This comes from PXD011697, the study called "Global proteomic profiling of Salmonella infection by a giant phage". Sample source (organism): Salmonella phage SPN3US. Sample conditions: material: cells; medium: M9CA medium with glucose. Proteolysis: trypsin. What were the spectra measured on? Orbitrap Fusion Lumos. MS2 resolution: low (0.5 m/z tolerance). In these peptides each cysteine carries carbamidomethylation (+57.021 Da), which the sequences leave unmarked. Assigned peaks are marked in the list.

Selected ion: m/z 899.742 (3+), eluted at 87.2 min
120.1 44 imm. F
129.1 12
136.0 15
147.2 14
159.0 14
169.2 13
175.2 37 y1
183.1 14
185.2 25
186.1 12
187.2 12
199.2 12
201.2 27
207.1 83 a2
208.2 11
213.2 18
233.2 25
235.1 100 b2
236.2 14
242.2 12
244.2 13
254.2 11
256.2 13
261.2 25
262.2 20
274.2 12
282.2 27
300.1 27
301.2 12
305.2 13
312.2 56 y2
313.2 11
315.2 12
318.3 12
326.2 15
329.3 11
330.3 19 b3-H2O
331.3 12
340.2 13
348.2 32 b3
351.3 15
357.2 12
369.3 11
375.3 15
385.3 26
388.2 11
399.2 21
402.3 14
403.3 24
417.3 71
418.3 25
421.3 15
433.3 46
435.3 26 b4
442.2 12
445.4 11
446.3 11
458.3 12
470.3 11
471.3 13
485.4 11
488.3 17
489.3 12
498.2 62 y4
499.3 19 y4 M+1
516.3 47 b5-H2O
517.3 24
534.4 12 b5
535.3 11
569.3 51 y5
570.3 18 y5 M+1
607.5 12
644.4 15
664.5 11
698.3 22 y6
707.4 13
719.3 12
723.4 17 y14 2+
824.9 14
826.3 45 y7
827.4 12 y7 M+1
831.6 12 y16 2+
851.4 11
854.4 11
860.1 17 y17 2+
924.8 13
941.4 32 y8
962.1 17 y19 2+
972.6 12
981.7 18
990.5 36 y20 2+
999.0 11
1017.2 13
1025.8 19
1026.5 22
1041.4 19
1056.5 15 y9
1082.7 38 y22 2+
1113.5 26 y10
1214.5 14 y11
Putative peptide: SFISVIAGGFGTDGSSTGDDQEAGEHR (99%)
Modifications: none; Explained intensity: 43%